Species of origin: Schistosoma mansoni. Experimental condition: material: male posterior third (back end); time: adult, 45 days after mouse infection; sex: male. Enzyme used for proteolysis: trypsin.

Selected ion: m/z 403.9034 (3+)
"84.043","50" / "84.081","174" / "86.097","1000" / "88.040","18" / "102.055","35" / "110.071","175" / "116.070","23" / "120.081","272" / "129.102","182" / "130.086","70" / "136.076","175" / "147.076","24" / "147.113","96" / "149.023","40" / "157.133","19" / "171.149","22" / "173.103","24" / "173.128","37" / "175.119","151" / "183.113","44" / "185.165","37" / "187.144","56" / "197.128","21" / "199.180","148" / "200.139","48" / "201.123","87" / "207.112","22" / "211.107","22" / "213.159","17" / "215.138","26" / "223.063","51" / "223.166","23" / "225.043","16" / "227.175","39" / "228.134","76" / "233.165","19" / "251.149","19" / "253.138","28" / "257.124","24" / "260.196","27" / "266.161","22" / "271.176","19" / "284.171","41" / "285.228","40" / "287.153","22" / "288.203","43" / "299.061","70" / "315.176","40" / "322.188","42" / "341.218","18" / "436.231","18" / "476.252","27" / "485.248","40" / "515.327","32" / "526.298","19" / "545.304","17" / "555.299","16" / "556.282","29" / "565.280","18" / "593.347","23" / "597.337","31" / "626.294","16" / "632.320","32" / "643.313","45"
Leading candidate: LILNLSTGNHK
Chance of being right: 0.99
Mods: none
Calculated monoisotopic mass: 1208.6877 Da
Share of listed intensity explained: 49%
Stretches of unproven order: L3-L5, T7-N9
Fragment assignments:
mz,ion
86.097,Imm-L/I
129.102,y1-H2O
110.071,Imm-H
84.081,Imm-K-NH3
199.180,a2
147.113,y1
130.086,y1-NH3
643.313,y6
284.171,y2
227.175,b2
556.282,y5
266.161,y2-H2O
341.218,internal-ILN
626.294,y6-NH3